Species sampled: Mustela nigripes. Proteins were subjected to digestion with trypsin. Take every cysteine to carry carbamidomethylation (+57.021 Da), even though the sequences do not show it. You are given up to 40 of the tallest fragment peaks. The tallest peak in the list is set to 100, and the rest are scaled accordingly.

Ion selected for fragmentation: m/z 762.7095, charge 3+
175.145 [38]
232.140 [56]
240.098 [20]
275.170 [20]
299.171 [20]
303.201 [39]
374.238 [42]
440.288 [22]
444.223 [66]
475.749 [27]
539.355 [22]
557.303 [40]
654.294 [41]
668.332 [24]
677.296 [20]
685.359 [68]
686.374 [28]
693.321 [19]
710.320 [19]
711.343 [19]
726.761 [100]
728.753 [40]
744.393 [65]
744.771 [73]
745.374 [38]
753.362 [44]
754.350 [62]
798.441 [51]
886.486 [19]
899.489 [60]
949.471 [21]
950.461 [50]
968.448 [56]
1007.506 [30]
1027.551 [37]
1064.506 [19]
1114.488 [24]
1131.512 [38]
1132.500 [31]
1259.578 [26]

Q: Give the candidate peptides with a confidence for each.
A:
1. EQARPEQEYQQTLQLPDGR 99%

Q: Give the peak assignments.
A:
- y2, 232.140
- b2-H2O, 240.098
- y4, 444.223
- y5, 557.303
- y6-NH3, 668.332
- y6, 685.359
- b6-H2O, 693.321
- b6, 711.343
- y7, 798.441
- y8, 899.489
- b8, 968.448
- y9, 1027.551
- b9-NH3, 1114.488
- b9, 1131.512
- b10, 1259.578

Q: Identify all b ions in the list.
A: b6, b8, b9 and b10.

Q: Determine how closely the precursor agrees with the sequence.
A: Theoretical m/z 762.7085; mass error +1.3 ppm.